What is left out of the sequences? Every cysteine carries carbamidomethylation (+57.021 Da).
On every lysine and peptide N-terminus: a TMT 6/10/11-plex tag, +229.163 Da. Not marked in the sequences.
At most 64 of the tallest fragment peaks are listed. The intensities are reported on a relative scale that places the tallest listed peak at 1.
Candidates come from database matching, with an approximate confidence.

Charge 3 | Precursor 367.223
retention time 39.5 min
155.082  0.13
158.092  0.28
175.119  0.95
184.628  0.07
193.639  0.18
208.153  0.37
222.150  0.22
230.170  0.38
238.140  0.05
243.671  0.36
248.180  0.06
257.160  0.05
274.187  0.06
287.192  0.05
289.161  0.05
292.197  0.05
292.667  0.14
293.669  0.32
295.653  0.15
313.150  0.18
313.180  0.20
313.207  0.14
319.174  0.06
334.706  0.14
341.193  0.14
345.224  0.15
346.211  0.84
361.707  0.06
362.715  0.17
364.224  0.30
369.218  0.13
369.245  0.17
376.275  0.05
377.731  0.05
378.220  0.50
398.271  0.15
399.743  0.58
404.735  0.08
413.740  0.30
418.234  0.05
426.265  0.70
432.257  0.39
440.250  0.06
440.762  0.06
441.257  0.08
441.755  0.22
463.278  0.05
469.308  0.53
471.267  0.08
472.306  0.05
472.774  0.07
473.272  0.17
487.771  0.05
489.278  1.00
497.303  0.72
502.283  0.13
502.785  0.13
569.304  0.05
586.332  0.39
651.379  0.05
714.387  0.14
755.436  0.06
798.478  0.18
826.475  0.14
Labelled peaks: {"155.082": "internal-PG", "158.092": "y1-NH3", "175.119": "y1", "193.639": "b1^2", "222.150": "b2^2", "230.170": "intact tag", "257.160": "y2-NH3", "274.187": "y2", "293.669": "y6^2", "313.150": "internal-APGS", "334.706": "b5^2", "345.224": "y3", "369.218": "b6-H2O^2", "378.220": "b6^2", "404.735": "b7-H2O^2", "413.740": "b7^2", "426.265": "b2-NH3", "432.257": "y4", "463.278": "b8^2", "471.267": "y5-H2O", "489.278": "y5", "497.303": "b3-NH3", "569.304": "y6-NH3", "586.332": "y6", "651.379": "b5-NH3", "714.387": "y8", "755.436": "b6", "798.478": "a7", "826.475": "b7"}
Putative IDs:
1) RGAPGSAVR, probability 99%
Mods: only the fixed ones
Molecular formula: C43[13C]4H83N16[15N]O13
Monoisotopic mass: 1098.6461 Da
Explained intensity: 58%
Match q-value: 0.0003
Taxon: Homo sapiens
Residues the ladder does not order: none

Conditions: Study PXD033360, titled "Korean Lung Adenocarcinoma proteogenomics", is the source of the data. Origin (species): Homo sapiens. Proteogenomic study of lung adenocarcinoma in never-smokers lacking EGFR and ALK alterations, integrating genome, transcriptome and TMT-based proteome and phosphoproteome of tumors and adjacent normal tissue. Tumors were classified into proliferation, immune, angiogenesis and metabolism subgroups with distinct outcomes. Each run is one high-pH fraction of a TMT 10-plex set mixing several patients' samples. Experimental condition: material: lung tissue; clinical group: never-smoker lung adenocarcinoma without EGFR or ALK alteration; extract: tryptic peptides, high-pH reversed-phase fraction, global proteome; fraction: 12. Proteins were digested with trypsin. The spectra come from Q Exactive, and fragmentation was by HCD.